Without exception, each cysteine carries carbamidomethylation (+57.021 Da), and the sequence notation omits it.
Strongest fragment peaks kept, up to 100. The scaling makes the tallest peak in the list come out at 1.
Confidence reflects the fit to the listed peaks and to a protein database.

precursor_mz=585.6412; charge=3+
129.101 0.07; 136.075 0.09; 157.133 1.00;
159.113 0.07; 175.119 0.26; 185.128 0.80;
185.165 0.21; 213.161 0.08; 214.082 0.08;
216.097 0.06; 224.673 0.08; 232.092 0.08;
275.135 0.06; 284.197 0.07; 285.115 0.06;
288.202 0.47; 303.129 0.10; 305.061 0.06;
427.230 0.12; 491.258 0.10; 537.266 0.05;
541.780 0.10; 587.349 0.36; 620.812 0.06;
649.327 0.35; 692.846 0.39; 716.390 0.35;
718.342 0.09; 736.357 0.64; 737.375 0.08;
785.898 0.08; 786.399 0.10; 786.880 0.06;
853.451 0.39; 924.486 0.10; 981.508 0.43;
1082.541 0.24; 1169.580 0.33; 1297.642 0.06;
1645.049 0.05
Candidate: ALVSSGASTGAHEAVELR 0.99
Modified residues: none | Precursor error: +3.4 ppm | Matched intensity: 90% | Backbone bonds with an ion: 14 of 17 | From protein: Enolase (SMACR_06842, A0A8S8ZMS1) | Location: 32-49 | Residues whose order the peaks leave open: A1-L2, A14-E16
Peak assignments: {"157.133": "a2", "175.119": "y1", "185.128": "b2", "185.165": "LV-CO internal", "213.161": "LV internal", "214.082": "SSG-H2O internal", "216.097": "SGA internal", "232.092": "SSG internal", "284.197": "b3", "288.202": "y2", "303.129": "SSGA internal", "427.230": "y7²⁺", "491.258": "y9²⁺", "541.780": "y10²⁺", "587.349": "y5", "620.812": "y12²⁺", "649.327": "y13²⁺", "692.846": "y14²⁺", "716.390": "y6", "736.357": "y15²⁺", "785.898": "y16²⁺", "786.399": "y16²⁺ 13C", "853.451": "y7", "924.486": "y8", "981.508": "y9", "1082.541": "y10", "1169.580": "y11", "1297.642": "y13"}

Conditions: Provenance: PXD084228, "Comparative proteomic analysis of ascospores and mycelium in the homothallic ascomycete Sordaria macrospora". Sample source (organism): Sordaria macrospora. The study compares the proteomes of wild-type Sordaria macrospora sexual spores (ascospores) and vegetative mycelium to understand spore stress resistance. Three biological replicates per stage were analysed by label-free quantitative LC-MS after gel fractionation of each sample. Recorded for this sample: genotype: wild type; medium: SWG medium. Enzyme: trypsin. Run on Q Exactive HF, fragmented with HCD.